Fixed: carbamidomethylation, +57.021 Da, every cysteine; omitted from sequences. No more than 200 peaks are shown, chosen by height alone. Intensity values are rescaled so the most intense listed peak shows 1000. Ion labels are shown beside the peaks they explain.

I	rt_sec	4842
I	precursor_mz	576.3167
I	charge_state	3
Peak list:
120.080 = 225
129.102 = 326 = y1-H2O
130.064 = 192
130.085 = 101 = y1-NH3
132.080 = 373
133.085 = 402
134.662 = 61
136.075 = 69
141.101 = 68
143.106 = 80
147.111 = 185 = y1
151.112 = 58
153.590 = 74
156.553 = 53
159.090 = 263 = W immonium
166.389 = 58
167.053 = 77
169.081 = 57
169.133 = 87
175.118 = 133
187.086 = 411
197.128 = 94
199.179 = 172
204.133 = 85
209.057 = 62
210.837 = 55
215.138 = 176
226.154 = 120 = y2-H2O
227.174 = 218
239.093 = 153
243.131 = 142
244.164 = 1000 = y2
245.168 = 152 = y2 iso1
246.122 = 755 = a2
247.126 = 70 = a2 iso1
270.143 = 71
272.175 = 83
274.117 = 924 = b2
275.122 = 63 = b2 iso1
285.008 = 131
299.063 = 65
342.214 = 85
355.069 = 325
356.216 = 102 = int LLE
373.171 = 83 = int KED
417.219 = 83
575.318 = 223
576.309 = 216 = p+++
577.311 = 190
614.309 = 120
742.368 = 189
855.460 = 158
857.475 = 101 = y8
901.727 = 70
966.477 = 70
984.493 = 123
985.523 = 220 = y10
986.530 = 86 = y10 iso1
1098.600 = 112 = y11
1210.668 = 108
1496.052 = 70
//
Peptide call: SWLLELGAGALKEDPK 90%
Modified residues: none
Chemical formula: C79H127N19O24
Precursor error: -1.1 ppm
Intensity explained: 46%
Backbone bonds with an ion: 6 of 15
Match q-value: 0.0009
Observed mass: 1725.928 Da
Stretches of unproven order: S1-W2, L3-E5, G7-A8, G9-D14

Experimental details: Derived from Nitrospira moscoviensis. Conditions of this sample: run type: fraction series; strain: M-1; genome: NZ_CP011801.1; material: cells; medium: NOB mineral salts medium with nitrite; setting: membrane bioreactor, steady state; extract: soluble protein fraction, high pH reversed-phase fractionated; fraction: high pH fraction 8. Enzyme used for proteolysis: trypsin. Spectrometer: Q Exactive.